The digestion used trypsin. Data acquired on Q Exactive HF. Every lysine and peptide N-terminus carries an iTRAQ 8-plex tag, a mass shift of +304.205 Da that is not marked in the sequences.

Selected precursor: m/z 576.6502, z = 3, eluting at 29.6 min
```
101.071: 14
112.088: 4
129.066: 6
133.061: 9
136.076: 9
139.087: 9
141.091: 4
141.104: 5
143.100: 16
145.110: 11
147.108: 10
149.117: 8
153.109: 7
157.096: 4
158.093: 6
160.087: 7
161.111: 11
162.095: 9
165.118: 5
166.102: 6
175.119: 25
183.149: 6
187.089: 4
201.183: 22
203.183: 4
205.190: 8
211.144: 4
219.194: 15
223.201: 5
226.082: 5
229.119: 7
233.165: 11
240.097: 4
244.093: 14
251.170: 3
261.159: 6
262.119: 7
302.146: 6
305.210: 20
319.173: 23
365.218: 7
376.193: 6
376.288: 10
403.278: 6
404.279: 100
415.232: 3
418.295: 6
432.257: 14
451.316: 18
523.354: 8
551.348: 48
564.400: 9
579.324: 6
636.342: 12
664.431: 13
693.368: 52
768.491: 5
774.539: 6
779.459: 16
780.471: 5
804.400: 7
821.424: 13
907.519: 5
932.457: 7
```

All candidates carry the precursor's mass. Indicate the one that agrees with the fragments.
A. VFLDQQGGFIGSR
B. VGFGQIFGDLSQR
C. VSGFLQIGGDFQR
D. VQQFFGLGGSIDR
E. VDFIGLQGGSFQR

Option A, VFLDQQGGFIGSR. The number of matched b and y ions is 13 for A, 2 for B, 2 for C, 2 for D and 3 for E.

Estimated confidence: almost certain
Fragment matches: {"y1": 175.12, "y3": 319.17, "y3++": 160.09, "y4": 432.26, "y5": 579.32, "y6": 636.34, "y7": 693.37, "y8": 821.42, "b1": 404.28, "b2": 551.35, "b3": 664.43, "b4": 779.46, "b5": 907.52, "y1-NH3": 158.09, "y3-NH3": 302.15, "y4-NH3": 415.23, "y8-NH3": 804.40, "y9-NH3": 932.46, "a1": 376.29, "a2": 523.35, "int. LD": 229.12, "int. FL-CO": 233.17, "int. DQ": 244.09, "int. FL": 261.16, "int. GGF": 262.12, "imm(Q)": 101.07, "imm(R-NH3)": 112.09, "whole tag": 305.21}